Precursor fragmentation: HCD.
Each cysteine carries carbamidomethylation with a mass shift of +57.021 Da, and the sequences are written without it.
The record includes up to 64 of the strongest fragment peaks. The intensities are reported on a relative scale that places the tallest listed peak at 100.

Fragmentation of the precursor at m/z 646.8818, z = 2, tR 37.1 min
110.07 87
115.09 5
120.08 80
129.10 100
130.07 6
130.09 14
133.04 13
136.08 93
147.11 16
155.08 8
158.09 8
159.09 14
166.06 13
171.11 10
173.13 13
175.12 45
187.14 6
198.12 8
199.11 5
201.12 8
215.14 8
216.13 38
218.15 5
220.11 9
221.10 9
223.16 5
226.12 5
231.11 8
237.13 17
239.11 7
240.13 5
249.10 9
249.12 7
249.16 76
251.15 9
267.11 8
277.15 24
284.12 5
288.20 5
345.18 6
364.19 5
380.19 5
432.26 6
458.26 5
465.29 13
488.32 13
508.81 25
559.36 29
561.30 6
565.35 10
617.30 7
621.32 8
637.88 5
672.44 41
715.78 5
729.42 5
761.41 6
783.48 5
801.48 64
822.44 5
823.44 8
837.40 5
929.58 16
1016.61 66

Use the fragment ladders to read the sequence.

The 2+ precursor at m/z 646.8818 corresponds to a neutral mass of 1291.749 Da.

y ladder, starting at 19.018 for water plus a proton, read from the C-terminus:
y1 175.12: +156.10 = R
y2 288.20: +113.08 = L/I
y4 488.32: +200.12 = a gap, perhaps L/I + S, or T + V
y5 559.36: +71.04 = A
y6 672.44: +113.08 = L/I
y7 801.48: +129.04 = E
y8 929.58: +128.10 = K
y9 1016.61: +87.03 = S
From the final y ion to the full peptide (MH+): 276.15 = a gap, perhaps L/I + Y

With a proton (1.007) as the starting point, the b ladder from the N-terminus reads:
b2 277.15: +276.14 = a gap, perhaps L/I + Y
b3 364.19: +87.04 = S
b5 621.32: +257.13 = a gap, perhaps A + W, or E + K, or R + T

So far the sequence reads [276.14]SKELA[200.12]LR, with masses in place of the unread parts. Any L could be I.

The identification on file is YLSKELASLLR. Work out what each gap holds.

YL weighs 276.147, for the gap of 276.14.
SL weighs 200.116, for the gap of 200.12.
Total: 1291.750 Da calculated, 1291.749 Da from the precursor.

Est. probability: 99%
Peaks accounted for: Y immonium (136.08), y_1-NH3 (158.09), internal LS-CO (173.13), y_1 (175.12), internal SK-H2O (198.12), internal LS (201.12), internal SK (216.13), a_2 (249.16), b_2 (277.15), y_2 (288.20), internal SKE (345.18), b_3 (364.19), internal LSKE (458.26), y_8++ (465.29), y_4 (488.32), y_9++ (508.81), y_5 (559.36), y_10++ (565.35), b_5 (621.32), parent-H2O++ (637.88), y_6 (672.44), y_7-H2O (783.48), y_7 (801.48), y_8 (929.58), y_9 (1016.61)